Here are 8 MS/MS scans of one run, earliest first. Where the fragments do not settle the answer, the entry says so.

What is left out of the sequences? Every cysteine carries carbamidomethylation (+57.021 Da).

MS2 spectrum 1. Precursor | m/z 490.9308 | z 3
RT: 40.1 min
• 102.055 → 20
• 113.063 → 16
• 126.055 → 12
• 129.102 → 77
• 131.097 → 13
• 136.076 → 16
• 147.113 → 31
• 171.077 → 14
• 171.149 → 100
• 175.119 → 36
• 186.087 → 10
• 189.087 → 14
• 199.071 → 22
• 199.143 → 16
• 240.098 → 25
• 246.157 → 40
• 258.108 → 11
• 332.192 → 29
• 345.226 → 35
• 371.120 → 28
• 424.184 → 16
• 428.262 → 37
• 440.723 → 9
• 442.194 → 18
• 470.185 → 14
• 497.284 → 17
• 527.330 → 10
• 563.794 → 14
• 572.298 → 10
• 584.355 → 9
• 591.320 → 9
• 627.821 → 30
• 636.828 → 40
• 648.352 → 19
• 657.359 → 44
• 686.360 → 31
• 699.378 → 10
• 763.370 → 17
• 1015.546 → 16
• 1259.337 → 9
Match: VVEQETKPIDGQK
Match probability: 99%
Lower-ranked matches: none close
Mods: none
Measured neutral mass: 1469.771 Da
Ion assignments:
102.055  imm. E
129.102  y1-H2O
147.113  y1
171.149  a2
199.143  b2
332.192  y3
563.794  y10-NH3++
572.298  y10++
627.821  y11-H2O++
636.828  y11++
657.359  y6
686.360  y12++
1015.546  y9

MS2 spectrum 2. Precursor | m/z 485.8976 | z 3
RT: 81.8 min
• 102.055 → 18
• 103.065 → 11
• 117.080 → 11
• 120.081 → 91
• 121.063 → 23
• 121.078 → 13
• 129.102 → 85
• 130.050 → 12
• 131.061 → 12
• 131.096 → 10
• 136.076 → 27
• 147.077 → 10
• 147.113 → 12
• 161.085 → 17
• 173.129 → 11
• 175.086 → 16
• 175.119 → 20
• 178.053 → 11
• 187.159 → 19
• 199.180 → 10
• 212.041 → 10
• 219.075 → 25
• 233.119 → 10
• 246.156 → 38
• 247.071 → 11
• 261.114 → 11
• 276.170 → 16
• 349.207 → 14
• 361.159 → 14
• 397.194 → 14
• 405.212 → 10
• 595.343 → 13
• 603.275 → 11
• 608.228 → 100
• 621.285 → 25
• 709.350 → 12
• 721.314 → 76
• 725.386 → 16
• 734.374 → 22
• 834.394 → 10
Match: not identified
Measured neutral mass: 1454.671 Da

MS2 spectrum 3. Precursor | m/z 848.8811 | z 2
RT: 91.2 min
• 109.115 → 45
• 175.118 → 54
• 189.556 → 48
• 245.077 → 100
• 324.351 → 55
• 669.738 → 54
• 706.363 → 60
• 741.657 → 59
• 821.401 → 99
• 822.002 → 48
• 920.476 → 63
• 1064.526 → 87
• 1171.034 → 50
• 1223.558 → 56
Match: DEETGTSGVDTTITDR
Match probability: 90%
Lower-ranked matches: none close
Mods: none
Measured neutral mass: 1695.748 Da
Ion assignments:
175.118  y1
245.077  b2
706.363  y6
821.401  y7
920.476  y8
1064.526  y10

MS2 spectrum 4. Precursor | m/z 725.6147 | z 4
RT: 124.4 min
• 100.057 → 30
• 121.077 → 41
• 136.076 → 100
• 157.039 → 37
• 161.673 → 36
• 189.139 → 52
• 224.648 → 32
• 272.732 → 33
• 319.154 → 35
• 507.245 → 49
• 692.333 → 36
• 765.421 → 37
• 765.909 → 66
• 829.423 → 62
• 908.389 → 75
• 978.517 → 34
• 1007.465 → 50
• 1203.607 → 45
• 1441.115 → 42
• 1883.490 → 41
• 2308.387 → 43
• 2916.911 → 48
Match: EVVKPTVWHPEVQQYAVTDTETGER selected as M+1
Match probability: 60%
Lower-ranked matches: something unlisted (40%)
Measured neutral mass: 2898.430 Da (M+1 peak)
Ion assignments:
136.076  imm. Y
692.333  y6
765.421  b13++
829.423  b14++
908.389  y8
1007.465  y9

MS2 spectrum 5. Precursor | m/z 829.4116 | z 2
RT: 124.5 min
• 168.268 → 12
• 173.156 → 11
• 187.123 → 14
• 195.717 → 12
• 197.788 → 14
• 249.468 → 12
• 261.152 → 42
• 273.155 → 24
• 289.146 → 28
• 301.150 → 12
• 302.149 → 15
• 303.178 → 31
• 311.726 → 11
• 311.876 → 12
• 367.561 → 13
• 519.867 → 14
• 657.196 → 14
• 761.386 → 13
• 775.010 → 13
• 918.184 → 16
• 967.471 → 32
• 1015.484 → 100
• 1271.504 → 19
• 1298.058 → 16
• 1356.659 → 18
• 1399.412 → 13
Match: GSGVLDLPAQSDVDQR selected as M+1
Match probability: 60%
Lower-ranked matches: something unlisted (40%)
Measured neutral mass: 1656.809 Da (M+1 peak)
Ion assignments:
273.155  a4
301.150  b4
303.178  y2
1015.484  y9
1356.659  y12

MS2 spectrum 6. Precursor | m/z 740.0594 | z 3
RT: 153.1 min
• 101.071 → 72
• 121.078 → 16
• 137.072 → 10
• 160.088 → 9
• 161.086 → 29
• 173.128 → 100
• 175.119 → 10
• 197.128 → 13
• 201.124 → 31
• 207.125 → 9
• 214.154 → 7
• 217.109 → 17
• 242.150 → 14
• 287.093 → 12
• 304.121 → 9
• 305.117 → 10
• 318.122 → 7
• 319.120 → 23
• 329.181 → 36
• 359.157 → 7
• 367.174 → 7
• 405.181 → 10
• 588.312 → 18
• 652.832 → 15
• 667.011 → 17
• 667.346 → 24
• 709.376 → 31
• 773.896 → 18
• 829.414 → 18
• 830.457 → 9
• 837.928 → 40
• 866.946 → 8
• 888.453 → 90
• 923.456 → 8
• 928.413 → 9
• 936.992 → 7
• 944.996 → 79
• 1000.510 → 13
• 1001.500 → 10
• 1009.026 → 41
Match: SLQLTQELEATMETTRPIR selected as M+1
Match probability: 99%
Lower-ranked matches: none close
Mods: none
Measured neutral mass: 2217.156 Da (M+1 peak)
Ion assignments:
101.071  imm. Q
173.128  a2
175.119  y1
201.124  b2
214.154  int. LQ-CO
242.150  int. LQ
329.181  b3
359.157  int. TQE
588.312  y10++
652.832  y11++
709.376  y12++
773.896  y13++
829.414  y14-NH3++
837.928  y14++
888.453  y15++
944.996  y16++
1000.510  y17-NH3++
1009.026  y17++

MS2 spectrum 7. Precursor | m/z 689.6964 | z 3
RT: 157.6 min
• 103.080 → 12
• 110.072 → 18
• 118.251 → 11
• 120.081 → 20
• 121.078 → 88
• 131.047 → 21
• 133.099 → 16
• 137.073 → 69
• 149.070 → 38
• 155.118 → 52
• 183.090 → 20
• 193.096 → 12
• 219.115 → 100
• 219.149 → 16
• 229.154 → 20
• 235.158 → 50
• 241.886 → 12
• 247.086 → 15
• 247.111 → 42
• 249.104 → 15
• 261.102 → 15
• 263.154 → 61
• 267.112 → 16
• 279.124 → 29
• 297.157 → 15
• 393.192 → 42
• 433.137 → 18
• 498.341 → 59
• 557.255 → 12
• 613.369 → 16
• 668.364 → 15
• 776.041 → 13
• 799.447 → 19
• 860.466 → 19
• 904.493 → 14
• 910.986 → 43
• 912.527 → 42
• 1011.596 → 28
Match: M(ox)VTGGTENHLVLWDLRPL
Match probability: 90%
Lower-ranked matches: none close
Mods: oxidation on M1
Measured neutral mass: 2066.067 Da
Ion assignments:
110.072  imm. H
219.115  a2
229.154  y2
247.111  b2
498.341  y4
613.369  y5
668.364  p-CH4SO+++
799.447  y6
860.466  y15++
910.986  y16++
912.527  y7
1011.596  y8

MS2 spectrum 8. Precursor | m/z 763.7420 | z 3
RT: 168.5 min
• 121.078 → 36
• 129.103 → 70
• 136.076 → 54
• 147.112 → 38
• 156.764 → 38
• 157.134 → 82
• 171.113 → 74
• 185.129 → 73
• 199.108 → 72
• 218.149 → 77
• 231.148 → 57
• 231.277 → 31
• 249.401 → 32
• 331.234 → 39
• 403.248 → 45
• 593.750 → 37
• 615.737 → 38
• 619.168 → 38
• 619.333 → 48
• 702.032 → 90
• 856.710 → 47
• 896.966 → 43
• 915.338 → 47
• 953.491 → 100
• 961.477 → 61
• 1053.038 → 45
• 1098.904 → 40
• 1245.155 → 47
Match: LAPTLDALAADFKDDSDVVIAK selected as M+1
Match probability: 90%
Lower-ranked matches: none close
Mods: none
Measured neutral mass: 2288.204 Da (M+1 peak)
Ion assignments:
129.103  y1-H2O
147.112  y1
157.134  a2
185.129  b2
218.149  y2
331.234  y3
702.032  y20+++
953.491  y18++
961.477  y9

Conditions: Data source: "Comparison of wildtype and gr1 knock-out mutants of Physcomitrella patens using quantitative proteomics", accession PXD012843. The analysed material came from Physcomitrium patens. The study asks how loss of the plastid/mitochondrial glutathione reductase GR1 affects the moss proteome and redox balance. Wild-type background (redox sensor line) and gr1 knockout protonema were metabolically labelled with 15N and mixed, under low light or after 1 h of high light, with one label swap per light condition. Sample conditions: material: protonema; treatment: high light; time: 1 h; mixed genotypes: wild type background (plastid roGFP2 sensor line) and gr1 knockout. The protein sample was treated with trypsin for digestion. Mass spectrometer Q Exactive, fragmentation HCD.